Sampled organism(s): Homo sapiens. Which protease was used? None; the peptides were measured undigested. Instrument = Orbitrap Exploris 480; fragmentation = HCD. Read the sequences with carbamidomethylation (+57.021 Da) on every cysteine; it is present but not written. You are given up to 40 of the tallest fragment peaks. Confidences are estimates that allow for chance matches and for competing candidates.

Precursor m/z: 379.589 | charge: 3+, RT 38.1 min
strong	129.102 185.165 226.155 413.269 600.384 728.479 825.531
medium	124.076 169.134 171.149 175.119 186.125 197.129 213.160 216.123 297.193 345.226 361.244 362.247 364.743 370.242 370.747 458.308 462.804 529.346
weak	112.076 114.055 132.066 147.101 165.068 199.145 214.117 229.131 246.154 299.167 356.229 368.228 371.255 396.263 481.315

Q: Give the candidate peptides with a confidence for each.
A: IVVPKAAIVAR
P(correct): 99%

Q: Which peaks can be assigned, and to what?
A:
- int VP-28, 169.134
- int VV-28, 171.149
- y(1), 175.119
- a(2), 185.165
- int VP, 197.129
- int VV, 199.145
- b(2), 213.160
- int PK, 226.155
- y(2)-17, 229.131
- y(2), 246.154
- int PKA, 297.193
- y(3), 345.226
- y(7)-17^2+, 356.229
- y(7)^2+, 364.743
- int PKAA, 368.228
- int VPKA, 396.263
- y(8)^2+, 413.269
- y(4), 458.308
- y(9)^2+, 462.804
- int PKAAI, 481.315
- y(5), 529.346
- y(6), 600.384
- y(7), 728.479
- y(8), 825.531

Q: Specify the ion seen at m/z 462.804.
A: m/z 462.804 is identified as y(9)^2+, representing the last 9 residues (VPKAAIVAR), charge 2+.

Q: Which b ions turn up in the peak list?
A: b2.

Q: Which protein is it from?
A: Thioredoxin-interacting protein (TXNIP, Q9H3M7), residues 208 to 218.

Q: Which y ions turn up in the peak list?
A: y1, y2, y3, y4, y5, y6, y7, y8 and y9.